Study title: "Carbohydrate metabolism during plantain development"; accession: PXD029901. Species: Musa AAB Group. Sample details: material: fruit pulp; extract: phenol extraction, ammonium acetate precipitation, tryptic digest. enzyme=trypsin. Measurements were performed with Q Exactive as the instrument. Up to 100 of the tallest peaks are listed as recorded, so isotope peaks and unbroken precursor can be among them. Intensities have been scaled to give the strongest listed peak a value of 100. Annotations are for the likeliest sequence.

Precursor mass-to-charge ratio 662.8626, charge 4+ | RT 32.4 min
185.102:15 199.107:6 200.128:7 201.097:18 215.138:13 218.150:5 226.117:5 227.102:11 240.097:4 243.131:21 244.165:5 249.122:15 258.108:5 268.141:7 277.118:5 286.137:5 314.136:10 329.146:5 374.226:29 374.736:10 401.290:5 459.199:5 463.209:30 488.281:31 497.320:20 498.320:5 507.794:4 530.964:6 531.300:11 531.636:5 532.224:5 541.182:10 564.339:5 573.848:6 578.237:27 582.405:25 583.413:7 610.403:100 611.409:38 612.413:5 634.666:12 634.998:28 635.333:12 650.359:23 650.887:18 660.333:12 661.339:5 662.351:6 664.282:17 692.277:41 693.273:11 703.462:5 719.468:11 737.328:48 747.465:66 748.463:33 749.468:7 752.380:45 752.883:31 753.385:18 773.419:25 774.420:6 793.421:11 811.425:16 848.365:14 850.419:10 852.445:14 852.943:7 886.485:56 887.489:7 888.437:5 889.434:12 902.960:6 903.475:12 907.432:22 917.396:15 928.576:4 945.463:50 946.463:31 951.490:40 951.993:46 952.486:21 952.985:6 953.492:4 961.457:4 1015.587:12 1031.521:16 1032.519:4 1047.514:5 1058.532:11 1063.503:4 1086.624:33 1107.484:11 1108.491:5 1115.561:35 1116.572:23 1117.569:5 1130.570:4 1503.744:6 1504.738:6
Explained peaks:
y4+	488.281
y6+	660.333
y7+	773.419
y8+	888.437
y9+	945.463
y10+	1058.532
y11+	1115.561
y15+	1503.744
y15++	752.380
y17++	852.445
y18++	902.960
y19++	951.490
y19+++	634.666
b5+	497.320
b6+	610.403
b7+	747.465
b16+++	530.964
b3-NH3+	268.141
b10-NH3+	1015.587
b10-H2O++	507.794
b11-H2O++	564.339
a6+	582.405
a7+	719.468
int PTS	286.137
b5+ isotope	498.320
b16+++ isotope	531.300
b16+++ 2nd isotope	531.636
a6+ isotope	583.413
b6+ isotope	611.409
b6+ 2nd isotope	612.413
y6+ isotope	661.339
b7+ isotope	748.463
b7+ 2nd isotope	749.468
y15++ isotope	752.883
y15++ 2nd isotope	753.385
y7+ isotope	774.420
y17++ isotope	852.943
y9+ isotope	946.463
y19++ isotope	951.993
y11+ isotope	1116.572
y11+ 2nd isotope	1117.569
y15+ isotope	1504.738
Proposed peptide: RAGVLLHPTSLPGPHGIGDLGDEAIR (very strong)
Formula: C116H190N36O35
Calculated monoisotopic mass: 2647.4194 Da
Bonds covered: 13 of 25
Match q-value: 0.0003
Precursor neutral mass: 2647.421 Da
Order taken from the database: R1-L5, S10-L11, P12-H15, G21-D22, E23-R26